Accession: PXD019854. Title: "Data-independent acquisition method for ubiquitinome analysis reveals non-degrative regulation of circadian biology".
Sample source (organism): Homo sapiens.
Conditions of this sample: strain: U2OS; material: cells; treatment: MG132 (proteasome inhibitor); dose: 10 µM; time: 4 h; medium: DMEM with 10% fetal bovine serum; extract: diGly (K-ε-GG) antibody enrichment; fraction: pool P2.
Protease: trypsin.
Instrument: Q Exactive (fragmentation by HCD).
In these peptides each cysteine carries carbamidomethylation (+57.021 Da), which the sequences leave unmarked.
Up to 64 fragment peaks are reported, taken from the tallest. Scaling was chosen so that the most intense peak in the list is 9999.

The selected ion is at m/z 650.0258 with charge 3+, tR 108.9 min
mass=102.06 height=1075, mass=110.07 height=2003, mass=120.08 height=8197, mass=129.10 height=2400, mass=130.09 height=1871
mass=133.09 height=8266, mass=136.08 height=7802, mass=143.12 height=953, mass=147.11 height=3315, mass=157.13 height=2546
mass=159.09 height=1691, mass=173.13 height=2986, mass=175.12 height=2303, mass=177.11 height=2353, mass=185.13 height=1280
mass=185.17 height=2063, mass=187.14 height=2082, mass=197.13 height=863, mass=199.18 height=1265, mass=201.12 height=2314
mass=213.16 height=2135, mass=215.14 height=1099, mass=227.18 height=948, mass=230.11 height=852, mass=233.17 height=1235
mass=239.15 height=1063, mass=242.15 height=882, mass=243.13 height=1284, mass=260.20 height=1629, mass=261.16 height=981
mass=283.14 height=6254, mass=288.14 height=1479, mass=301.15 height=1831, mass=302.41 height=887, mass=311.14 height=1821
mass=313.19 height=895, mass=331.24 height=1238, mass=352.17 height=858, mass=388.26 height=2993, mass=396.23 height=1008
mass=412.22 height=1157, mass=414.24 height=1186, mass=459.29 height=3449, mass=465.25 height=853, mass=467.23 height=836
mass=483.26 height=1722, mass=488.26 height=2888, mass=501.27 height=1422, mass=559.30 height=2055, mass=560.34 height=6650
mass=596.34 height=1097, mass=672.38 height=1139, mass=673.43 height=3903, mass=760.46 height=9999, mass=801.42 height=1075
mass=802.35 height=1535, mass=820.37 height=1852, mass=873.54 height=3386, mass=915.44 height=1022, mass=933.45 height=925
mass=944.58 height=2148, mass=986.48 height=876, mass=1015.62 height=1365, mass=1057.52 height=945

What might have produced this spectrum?
YFGTFFGLAAISLTAGAIK - 99%

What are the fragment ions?
imm F = 120.08, y1-H2O = 129.10, y1-NH3 = 130.09, imm Y = 136.08, y1 = 147.11, internal LA-CO = 157.13, internal IS-CO = 173.13, internal LA = 185.13, internal LT-CO = 187.14, internal LT-H2O = 197.13, internal IS = 201.12, internal LT = 215.14, internal TAG = 230.11, internal GLA = 242.15, y2 = 260.20, a2 = 283.14, internal TAGA = 301.15, b2 = 311.14, internal GLAA = 313.19, y3 = 331.24, internal FFG = 352.17, y4 = 388.26, y5 = 459.29, internal FFGL = 465.25, y6 = 560.34, y7 = 673.43, y8 = 760.46, b7-H2O = 802.35, b7 = 820.37, y9 = 873.54, b8-H2O = 915.44, b8 = 933.45, y10 = 944.58, b9-H2O = 986.48, y11 = 1015.62, b10-H2O = 1057.52